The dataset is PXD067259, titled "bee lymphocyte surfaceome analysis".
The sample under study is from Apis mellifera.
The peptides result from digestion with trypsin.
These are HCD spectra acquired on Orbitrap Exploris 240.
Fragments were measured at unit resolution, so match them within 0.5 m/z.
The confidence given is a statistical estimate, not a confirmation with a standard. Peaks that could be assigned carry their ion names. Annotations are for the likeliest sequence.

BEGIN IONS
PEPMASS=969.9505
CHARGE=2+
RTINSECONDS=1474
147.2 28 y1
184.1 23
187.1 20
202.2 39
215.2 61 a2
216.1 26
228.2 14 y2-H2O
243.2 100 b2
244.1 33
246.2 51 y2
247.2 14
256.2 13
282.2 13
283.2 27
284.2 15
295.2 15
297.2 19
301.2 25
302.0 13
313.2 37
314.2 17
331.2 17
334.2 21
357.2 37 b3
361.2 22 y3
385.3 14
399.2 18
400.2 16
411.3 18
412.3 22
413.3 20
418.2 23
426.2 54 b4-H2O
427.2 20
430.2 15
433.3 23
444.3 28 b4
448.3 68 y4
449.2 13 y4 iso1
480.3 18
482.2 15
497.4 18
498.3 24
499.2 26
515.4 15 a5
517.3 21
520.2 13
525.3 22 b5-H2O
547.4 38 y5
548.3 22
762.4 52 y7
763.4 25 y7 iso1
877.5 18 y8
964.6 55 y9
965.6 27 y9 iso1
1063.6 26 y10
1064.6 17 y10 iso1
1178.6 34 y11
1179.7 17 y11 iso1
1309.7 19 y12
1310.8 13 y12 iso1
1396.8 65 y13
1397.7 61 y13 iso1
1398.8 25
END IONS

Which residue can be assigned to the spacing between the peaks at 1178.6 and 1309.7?
The difference is 131.1, which corresponds to methionine (M), residue mass 131.0.

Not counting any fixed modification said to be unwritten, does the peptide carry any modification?
No, none to report.

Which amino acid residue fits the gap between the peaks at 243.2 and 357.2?
With a residue mass of 114.0, asparagine (N) matches the gap of 114.0.

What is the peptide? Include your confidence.
1. LENSVSMDVSDSQVSDVK	high

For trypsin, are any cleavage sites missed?
No missed cleavages.

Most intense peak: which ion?
The ion at m/z 243.2 is b2, corresponding to the first 2 residues (LE), charge 1+.